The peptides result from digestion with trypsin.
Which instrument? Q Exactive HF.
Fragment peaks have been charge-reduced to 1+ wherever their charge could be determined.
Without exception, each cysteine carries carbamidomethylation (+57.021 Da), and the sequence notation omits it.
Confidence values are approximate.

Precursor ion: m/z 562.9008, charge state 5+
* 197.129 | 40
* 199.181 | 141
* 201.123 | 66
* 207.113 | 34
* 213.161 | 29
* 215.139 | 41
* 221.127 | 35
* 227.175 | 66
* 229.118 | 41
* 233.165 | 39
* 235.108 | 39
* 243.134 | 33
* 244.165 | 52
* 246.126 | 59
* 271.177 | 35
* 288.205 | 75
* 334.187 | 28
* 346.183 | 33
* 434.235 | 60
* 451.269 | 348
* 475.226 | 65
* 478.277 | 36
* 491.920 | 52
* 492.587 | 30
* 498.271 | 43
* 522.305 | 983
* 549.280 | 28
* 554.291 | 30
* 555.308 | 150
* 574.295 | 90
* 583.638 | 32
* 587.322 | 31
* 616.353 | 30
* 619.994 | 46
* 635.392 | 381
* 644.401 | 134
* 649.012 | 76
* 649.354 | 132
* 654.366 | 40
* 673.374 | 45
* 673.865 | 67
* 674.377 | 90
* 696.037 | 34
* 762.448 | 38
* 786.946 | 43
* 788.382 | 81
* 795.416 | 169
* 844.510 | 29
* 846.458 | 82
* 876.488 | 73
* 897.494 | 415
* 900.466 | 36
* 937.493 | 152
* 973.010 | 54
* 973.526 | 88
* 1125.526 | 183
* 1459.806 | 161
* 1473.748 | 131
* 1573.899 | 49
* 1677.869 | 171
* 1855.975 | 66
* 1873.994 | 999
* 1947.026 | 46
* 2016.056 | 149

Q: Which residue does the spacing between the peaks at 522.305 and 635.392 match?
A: A residue mass of 113.084, that of leucine or isoleucine (L/I), matches the observed gap of 113.087.

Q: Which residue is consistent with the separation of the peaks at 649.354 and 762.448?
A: The step is 113.094; leucine or isoleucine (L/I) has residue mass 113.084 and matches it.

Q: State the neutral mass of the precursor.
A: Evaluating 5 × (m/z − 1.00728) gives 2809.468 Da.

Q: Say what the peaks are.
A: 197.129 is b_2 | 199.181 is internal IL-CO | 207.113 is internal AY-CO | 215.139 is internal TI | 227.175 is internal IL | 235.108 is internal AY | 271.177 is y_2-NH3 | 288.205 is y_2 | 334.187 is b_3 | 434.235 is y_3-NH3 | 451.269 is y_3 | 478.277 is b_9-H2O^2+ | 522.305 is y_4 | 635.392 is y_5 | 649.012 is b_18^3+ | 649.354 is b_6 | 673.865 is b_12^2+ | 762.448 is b_7 | 786.946 is b_14^2+ | 795.416 is y_6 | 876.488 is b_8 | 937.493 is y_8 | 973.010 is b_18^2+ | 1459.806 is b_13 | 1855.975 is b_17-H2O | 1873.994 is b_17 | 2016.056 is b_19

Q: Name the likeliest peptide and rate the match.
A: PVHTTILNPHVHLIGEDAACIAYIR
Confidence: very strong

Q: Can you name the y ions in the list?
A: y2, y3, y4, y5, y6 and y8.

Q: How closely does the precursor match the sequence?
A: Taking 562.9012 as the calculated m/z, the error equals -0.8 ppm.

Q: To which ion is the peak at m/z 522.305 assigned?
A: The m/z 522.305 peak is y_4, meaning the last 4 residues (AYIR), charge 1+.

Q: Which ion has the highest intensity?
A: m/z 1873.994 represents b_17, namely the first 17 residues (PVHTTILNPHVHLIGED), charge 1+.